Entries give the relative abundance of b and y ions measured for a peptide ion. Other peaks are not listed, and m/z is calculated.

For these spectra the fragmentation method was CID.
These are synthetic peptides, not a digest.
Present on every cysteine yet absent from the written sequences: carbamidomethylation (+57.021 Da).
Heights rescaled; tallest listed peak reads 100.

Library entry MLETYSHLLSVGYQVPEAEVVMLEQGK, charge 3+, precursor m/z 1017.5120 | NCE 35
332.193 , 2 [y3]
374.174 , 1 [b3]
402.718 , 1 [y7^2+]
431.692 , 1 [b7^2+]
461.235 , 6 [y4]
475.222 , 1 [b4]
488.234 , 1 [b8^2+]
544.776 , 1 [b9^2+]
552.292 , 1 [y10^2+]
574.320 , 6 [y5]
588.292 , 1 [b10^2+]
637.826 , 1 [b11^2+]
638.285 , 1 [b5]
665.340 , 30 [y12^2+]
666.337 , 5 [b12^2+]
705.360 , 12 [y6]
714.874 , 7 [y13^2+]
725.317 , 1 [b6]
747.869 , 2 [b13^2+]
778.903 , 2 [y14^2+]
804.428 , 11 [y7]
811.898 , 13 [b14^2+]
860.435 , 4 [y15^2+]
861.432 , 56 [b15^2+]
862.376 , 11 [b7]
888.945 , 17 [y16^2+]
903.497 , 7 [y8]
909.958 , 4 [b16^2+]
974.480 , 2 [b17^2+]
975.460 , 2 [b8]
1009.998 , 1 [b18^2+]
1032.539 , 5 [y9]
1038.538 , 1 [y19^2+]
1088.544 , 16 [b9]
1095.080 , 1 [y20^2+]
1103.577 , 5 [y10]
1163.609 , 1 [y21^2+]
1175.577 , 5 [b10]
1232.619 , 2 [y11]
1239.108 , 5 [b22^2+]
1274.645 , 20 [b11]
1288.657 , 1 [y23^2+]
1329.672 , 100 [y12]
1331.666 , 16 [b12]
1428.740 , 10 [y13]
1460.244 , 1 [y26^2+]
1494.730 , 3 [b13]
1556.799 , 2 [y14]
1622.788 , 3 [b14]
1719.862 , 1 [y15]
1721.857 , 15 [b15]
1776.884 , 2 [y16]
1875.952 , 1 [y17]

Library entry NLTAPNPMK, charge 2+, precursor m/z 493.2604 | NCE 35
147.113 , 5 [y1]
228.134 , 33 [b2]
245.128 , 1 [y4^2+]
278.153 , 1 [y2]
293.655 , 1 [y5^2+]
329.173 , 10 [y6^2+]
329.182 , 10 [b3]
375.206 , 2 [y3]
379.697 , 1 [y7^2+]
400.219 , 5 [b4]
436.239 , 4 [y8^2+]
497.272 , 1 [b5]
586.302 , 23 [y5]
611.315 , 2 [b6]
657.339 , 32 [y6]
708.367 , 1 [b7]
758.387 , 100 [y7]
839.408 , 56 [b8]
871.471 , 1 [y8]

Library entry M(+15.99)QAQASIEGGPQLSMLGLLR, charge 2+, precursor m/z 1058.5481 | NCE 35
347.138 , 5 [b3]
401.287 , 4 [y3]
458.309 , 32 [y4]
475.197 , 12 [b4]
546.234 , 16 [b5]
564.334 , 3 [y10^2+]
571.393 , 25 [y5]
592.845 , 2 [y11^2+]
621.355 , 3 [y12^2+]
633.266 , 8 [b6]
702.433 , 22 [y6]
742.419 , 9 [y14^2+]
746.350 , 17 [b7]
785.935 , 3 [y15^2+]
789.465 , 67 [y7]
821.453 , 3 [y16^2+]
875.393 , 35 [b8]
885.483 , 6 [y17^2+]
902.549 , 18 [y8]
921.001 , 11 [y18^2+]
932.414 , 16 [b9]
989.436 , 19 [b10]
1030.608 , 28 [y9]
1086.488 , 4 [b11]
1127.661 , 60 [y10]
1184.682 , 51 [y11]
1214.547 , 10 [b12]
1241.703 , 100 [y12]
1327.631 , 27 [b13]
1370.746 , 97 [y13]
1414.663 , 8 [b14]
1483.830 , 29 [y14]
1545.704 , 12 [b15]
1570.862 , 36 [y15]
1641.899 , 29 [y16]
1658.788 , 15 [b16]
1715.809 , 2 [b17]
1769.958 , 9 [y17]
1828.893 , 6 [b18]
1840.995 , 7 [y18]
1941.977 , 13 [b19]

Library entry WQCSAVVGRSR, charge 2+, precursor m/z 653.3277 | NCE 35
262.151 , 40 [y2]
287.675 , 5 [y5^2+]
315.145 , 91 [b2]
337.209 , 2 [y6^2+]
372.727 , 8 [y7^2+]
416.243 , 24 [y8^2+]
418.252 , 24 [y3]
475.176 , 100 [b3]
475.274 , 100 [y4]
496.259 , 78 [y9^2+]
522.756 , 9 [b9^2+]
560.288 , 27 [y10^2+]
562.208 , 19 [b4]
566.272 , 9 [b10^2+]
574.342 , 51 [y5]
633.245 , 17 [b5]
673.410 , 44 [y6]
732.313 , 21 [b6]
744.448 , 29 [y7]
831.382 , 45 [b7]
831.480 , 45 [y8]
888.403 , 10 [b8]
991.510 , 61 [y9]
1044.504 , 42 [b9]
1119.569 , 4 [y10]
1131.536 , 52 [b10]

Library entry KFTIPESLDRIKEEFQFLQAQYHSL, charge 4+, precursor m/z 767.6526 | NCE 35
219.134 , 1 [y2]
260.132 , 1 [y4^2+]
276.171 , 10 [b2]
294.181 , 1 [b5^2+]
324.161 , 1 [y5^2+]
356.193 , 12 [y3]
377.218 , 1 [b3]
396.552 , 1 [b10^3+]
402.219 , 1 [b7^2+]
423.709 , 5 [y7^2+]
434.247 , 1 [b11^3+]
476.945 , 1 [b12^3+]
480.251 , 4 [y8^2+]
490.302 , 10 [b4]
516.274 , 4 [b9^2+]
519.256 , 18 [y4]
519.959 , 6 [b13^3+]
553.785 , 10 [y9^2+]
562.974 , 8 [b14^3+]
587.355 , 7 [b5]
589.962 , 1 [y14^3+]
594.325 , 8 [b10^2+]
611.996 , 15 [b15^3+]
617.814 , 8 [y10^2+]
627.656 , 5 [y15^3+]
647.315 , 25 [y5]
650.867 , 40 [b11^2+]
654.683 , 21 [b16^3+]
679.690 , 12 [y16^3+]
703.705 , 28 [b17^3+]
714.914 , 28 [b12^2+]
716.398 , 19 [b6]
718.032 , 94 [y17^3+]
718.352 , 94 [y6]
741.400 , 27 [b18^3+]
755.727 , 4 [y18^3+]
755.870 , 4 [y12^2+]
779.435 , 13 [b13^2+]
784.086 , 33 [b19^3+]
803.430 , 6 [b7]
807.765 , 8 [b20^3+]
820.391 , 2 [y13^2+]
827.752 , 4 [y20^3+]
843.957 , 34 [b14^2+]
846.410 , 68 [y7]
850.451 , 30 [b21^3+]
860.103 , 42 [y21^3+]
884.439 , 3 [y14^2+]
897.797 , 16 [y22^3+]
904.806 , 17 [b22^3+]
916.514 , 5 [b8]
917.491 , 27 [b15^2+]
931.480 , 33 [y23^3+]
950.492 , 21 [b23^3+]
959.495 , 50 [y8]
979.503 , 3 [b24^3+]
981.520 , 100 [b16^2+]
1019.031 , 4 [y16^2+]
1031.541 , 8 [b9]
1055.054 , 24 [b17^2+]
1076.545 , 4 [y17^2+]
1106.563 , 36 [y9]
1111.596 , 40 [b18^2+]
1133.087 , 1 [y18^2+]
1175.626 , 4 [b19^2+]
1176.603 , 4 [y19^2+]
1187.642 , 1 [b10]
1211.144 , 9 [b20^2+]
1234.621 , 5 [y10]
1275.174 , 1 [b21^2+]
1289.651 , 19 [y21^2+]
1300.726 , 2 [b11]
1346.193 , 2 [y22^2+]
1356.705 , 1 [b22^2+]
1381.690 , 1 [y11]
1428.821 , 1 [b12]
1468.751 , 1 [b24^2+]
1686.906 , 1 [b14]
1962.033 , 1 [b16]

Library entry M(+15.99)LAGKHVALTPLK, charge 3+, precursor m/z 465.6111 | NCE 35
147.113 , 7 [y1]
179.128 , 1 [y3^2+]
259.144 , 1 [b5^2+]
260.197 , 2 [y2]
261.127 , 24 [b2]
321.713 , 1 [y6^2+]
327.673 , 14 [b6^2+]
332.164 , 16 [b3]
357.250 , 17 [y3]
371.247 , 16 [y7^2+]
377.207 , 45 [b7^2+]
389.185 , 3 [b4]
412.726 , 27 [b8^2+]
439.777 , 28 [y8^2+]
458.297 , 18 [y4]
469.268 , 1 [b9^2+]
503.824 , 4 [y9^2+]
517.280 , 7 [b5]
519.792 , 13 [b10^2+]
532.335 , 41 [y10^2+]
567.853 , 100 [y11^2+]
568.318 , 91 [b11^2+]
571.381 , 42 [y5]
624.395 , 47 [y12^2+]
624.860 , 47 [b12^2+]
642.419 , 88 [y6]
654.339 , 12 [b6]
741.487 , 21 [y7]
753.408 , 1 [b7]
824.445 , 1 [b8]
878.546 , 7 [y8]
937.529 , 1 [b9]
1006.641 , 1 [y9]
1038.576 , 2 [b10]
1063.662 , 1 [y10]
1135.629 , 1 [b11]

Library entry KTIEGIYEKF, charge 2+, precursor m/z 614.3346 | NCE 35
230.150 , 4 [b2]
265.153 , 1 [b5^2+]
294.181 , 20 [y2]
343.234 , 4 [b3]
350.189 , 1 [y5^2+]
403.226 , 6 [b7^2+]
423.224 , 7 [y3]
443.221 , 1 [y7^2+]
472.277 , 15 [b4]
499.763 , 1 [y8^2+]
529.298 , 3 [b5]
531.795 , 17 [b9^2+]
550.287 , 2 [y9^2+]
586.287 , 27 [y4]
642.382 , 40 [b6]
699.371 , 3 [y5]
756.393 , 32 [y6]
805.445 , 31 [b7]
885.435 , 17 [y7]
934.488 , 100 [b8]
998.519 , 26 [y8]
1062.583 , 18 [b9]
1099.567 , 54 [y9]

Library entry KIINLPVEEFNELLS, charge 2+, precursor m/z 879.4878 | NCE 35
332.218 , 1 [y3]
355.270 , 3 [b3]
454.284 , 2 [b8^2+]
461.261 , 1 [y4]
469.313 , 5 [b4]
518.805 , 1 [b9^2+]
575.304 , 1 [y5]
582.397 , 41 [b5]
592.340 , 1 [b10^2+]
649.361 , 3 [b11^2+]
679.450 , 1 [b6]
713.882 , 28 [b12^2+]
722.372 , 4 [y6]
770.424 , 69 [b13^2+]
778.519 , 11 [b7]
826.967 , 100 [b14^2+]
851.415 , 9 [y7]
907.561 , 9 [b8]
980.457 , 5 [y8]
1036.604 , 10 [b9]
1079.526 , 1 [y9]
1176.578 , 31 [y10]
1183.672 , 9 [b10]
1289.662 , 4 [y11]
1297.715 , 4 [b11]
1403.705 , 4 [y12]
1426.758 , 10 [b12]
1516.789 , 2 [y13]
1539.842 , 8 [b13]
1629.873 , 1 [y14]
1652.926 , 1 [b14]

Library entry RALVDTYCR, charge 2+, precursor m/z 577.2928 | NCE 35
175.119 , 4 [y1]
228.146 , 2 [b2]
278.166 , 1 [b5^2+]
300.134 , 1 [y4^2+]
335.150 , 2 [y2]
341.230 , 1 [b3]
357.647 , 1 [y5^2+]
407.182 , 1 [y6^2+]
410.222 , 1 [b7^2+]
440.298 , 9 [b4]
490.237 , 2 [b8^2+]
498.213 , 5 [y3]
499.242 , 1 [y8^2+]
555.325 , 100 [b5]
599.261 , 84 [y4]
656.373 , 7 [b6]
714.288 , 6 [y5]
813.356 , 4 [y6]
819.436 , 11 [b7]
926.440 , 7 [y7]
979.467 , 9 [b8]
997.477 , 13 [y8]

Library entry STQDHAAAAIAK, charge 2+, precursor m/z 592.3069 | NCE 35
189.087 , 4 [b2]
218.150 , 45 [y2]
308.195 , 1 [y7^2+]
317.146 , 2 [b3]
320.638 , 1 [b6^2+]
331.234 , 24 [y3]
356.156 , 2 [b7^2+]
376.724 , 38 [y8^2+]
391.675 , 1 [b8^2+]
402.271 , 26 [y4]
427.194 , 12 [b9^2+]
432.173 , 19 [b4]
434.238 , 16 [y9^2+]
473.308 , 34 [y5]
483.736 , 5 [b10^2+]
498.267 , 63 [y10^2+]
519.254 , 5 [b11^2+]
544.345 , 84 [y6]
548.791 , 52 [y11^2+]
569.231 , 50 [b5]
615.382 , 91 [y7]
640.269 , 43 [b6]
711.306 , 22 [b7]
752.441 , 100 [y8]
782.343 , 32 [b8]
853.380 , 79 [b9]
867.468 , 79 [y9]
966.464 , 91 [b10]
995.527 , 25 [y10]
1037.501 , 62 [b11]

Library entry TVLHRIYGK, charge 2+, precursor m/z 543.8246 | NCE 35
201.123 , 11 [b2]
204.134 , 5 [y2]
226.137 , 3 [b4^2+]
304.187 , 1 [b5^2+]
314.207 , 3 [b3]
360.729 , 3 [b6^2+]
367.198 , 11 [y3]
387.224 , 19 [y6^2+]
442.261 , 8 [b7^2+]
443.767 , 100 [y7^2+]
451.266 , 8 [b4]
470.772 , 10 [b8^2+]
480.282 , 38 [y4]
493.301 , 5 [y8^2+]
607.367 , 7 [b5]
636.383 , 15 [y5]
720.452 , 12 [b6]
773.442 , 26 [y6]
883.515 , 15 [b7]
886.526 , 24 [y7]
940.536 , 14 [b8]

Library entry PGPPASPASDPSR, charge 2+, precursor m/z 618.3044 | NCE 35
175.119 , 1 [y1]
252.134 , 1 [b3]
262.151 , 1 [y2]
349.187 , 1 [b4]
359.204 , 29 [y3]
365.180 , 1 [y7^2+]
420.224 , 3 [b5]
444.215 , 1 [y9^2+]
474.231 , 1 [y4]
492.741 , 2 [y10^2+]
507.256 , 5 [b6]
541.267 , 100 [y11^2+]
561.263 , 2 [y5]
569.778 , 9 [y12^2+]
604.309 , 1 [b7]
632.300 , 1 [y6]
675.346 , 1 [b8]
729.353 , 13 [y7]
762.378 , 1 [b9]
816.385 , 5 [y8]
877.405 , 23 [b10]
887.422 , 2 [y9]
974.458 , 2 [b11]
984.474 , 9 [y10]
1061.490 , 1 [b12]
1081.527 , 1 [y11]
1138.549 , 1 [y12]

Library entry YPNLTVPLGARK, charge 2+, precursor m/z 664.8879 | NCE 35
261.123 , 6 [b2]
303.214 , 2 [y2]
321.208 , 1 [y6^2+]
370.742 , 1 [y7^2+]
374.251 , 2 [y3]
375.166 , 8 [b3]
421.266 , 1 [y8^2+]
431.272 , 5 [y4]
477.808 , 1 [y9^2+]
488.250 , 13 [b4]
534.830 , 15 [y10^2+]
544.357 , 3 [y5]
583.356 , 26 [y11^2+]
589.298 , 8 [b5]
591.835 , 12 [b11^2+]
641.409 , 100 [y6]
688.366 , 16 [b6]
740.478 , 25 [y7]
785.419 , 1 [b7]
841.525 , 49 [y8]
898.503 , 2 [b8]
954.609 , 13 [y9]
955.525 , 6 [b9]
1026.562 , 1 [b10]
1068.652 , 15 [y10]
1165.705 , 1 [y11]
1182.663 , 6 [b11]